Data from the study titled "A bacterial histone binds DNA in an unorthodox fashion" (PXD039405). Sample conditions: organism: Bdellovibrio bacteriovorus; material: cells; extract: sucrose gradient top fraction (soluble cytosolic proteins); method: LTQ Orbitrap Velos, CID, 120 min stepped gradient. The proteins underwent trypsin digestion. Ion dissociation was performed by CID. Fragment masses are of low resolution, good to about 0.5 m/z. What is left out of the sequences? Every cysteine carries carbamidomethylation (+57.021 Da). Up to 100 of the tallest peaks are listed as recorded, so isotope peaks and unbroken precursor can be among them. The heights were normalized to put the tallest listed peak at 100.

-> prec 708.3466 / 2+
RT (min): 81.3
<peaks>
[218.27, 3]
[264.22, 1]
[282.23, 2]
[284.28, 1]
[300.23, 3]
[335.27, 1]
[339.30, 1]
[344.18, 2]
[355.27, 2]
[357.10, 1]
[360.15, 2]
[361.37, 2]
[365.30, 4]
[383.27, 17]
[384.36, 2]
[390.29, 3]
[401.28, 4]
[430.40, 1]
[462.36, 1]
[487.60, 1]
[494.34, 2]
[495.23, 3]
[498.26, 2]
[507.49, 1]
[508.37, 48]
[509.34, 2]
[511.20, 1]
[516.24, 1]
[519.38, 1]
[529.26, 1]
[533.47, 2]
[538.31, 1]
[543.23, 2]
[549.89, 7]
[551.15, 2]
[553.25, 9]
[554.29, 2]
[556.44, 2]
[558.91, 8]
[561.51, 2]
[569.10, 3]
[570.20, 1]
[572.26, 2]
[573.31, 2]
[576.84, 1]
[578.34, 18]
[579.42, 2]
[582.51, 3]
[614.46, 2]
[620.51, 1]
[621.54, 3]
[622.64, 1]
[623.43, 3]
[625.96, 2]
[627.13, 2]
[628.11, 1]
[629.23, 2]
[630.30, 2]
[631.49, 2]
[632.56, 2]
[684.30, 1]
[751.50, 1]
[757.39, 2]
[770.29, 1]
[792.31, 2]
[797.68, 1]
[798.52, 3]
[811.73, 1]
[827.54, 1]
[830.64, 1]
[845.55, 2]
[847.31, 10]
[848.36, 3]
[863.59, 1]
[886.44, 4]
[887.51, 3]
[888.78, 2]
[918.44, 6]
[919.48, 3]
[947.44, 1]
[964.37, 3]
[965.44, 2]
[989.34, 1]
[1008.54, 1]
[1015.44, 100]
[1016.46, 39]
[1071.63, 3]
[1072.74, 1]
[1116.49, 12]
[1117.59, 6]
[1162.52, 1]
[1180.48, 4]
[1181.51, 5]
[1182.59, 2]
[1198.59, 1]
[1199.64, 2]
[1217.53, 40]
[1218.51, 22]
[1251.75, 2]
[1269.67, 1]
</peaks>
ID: VVTTPAYMYGDAK
Confidence: 0.99
Other possibilities: none
Molecular formula: C64H98N14O20S | Monoisotopic mass: 1414.6803 Da | Precursor error: -1.1 ppm | Explained intensity: 71% | Bonds covered: 8 of 12 | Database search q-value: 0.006 | From protein: Enhancing lycopene biosynthesis protein 2 (elb, Q6MQ93) | Taxon: Bdellovibrio bacteriovorus | Observed mass: 1414.679 Da | Order taken from the database: Y7-M8, G10-D11, A12-K13
Interpreted peaks:
mz,ion
218.27,y2+
390.29,y4+
553.25,y5+
847.31,y7+
918.44,y8+
1015.44,y9+
508.37,y9++
1116.49,y10+
558.91,y10++
1217.53,y11+
300.23,b3+
401.28,b4+
498.26,b5+
549.89,y10-H2O++
383.27,b4-H2O+
1180.48,b11-H2O+
1181.51,b11-NH3+
384.36,b4-H2O+ isotope
554.29,y5+ isotope
848.36,y7+ isotope
919.48,y8+ isotope
1016.46,y9+ isotope
1117.59,y10+ isotope
1182.59,b11-NH3+ isotope
1218.51,y11+ isotope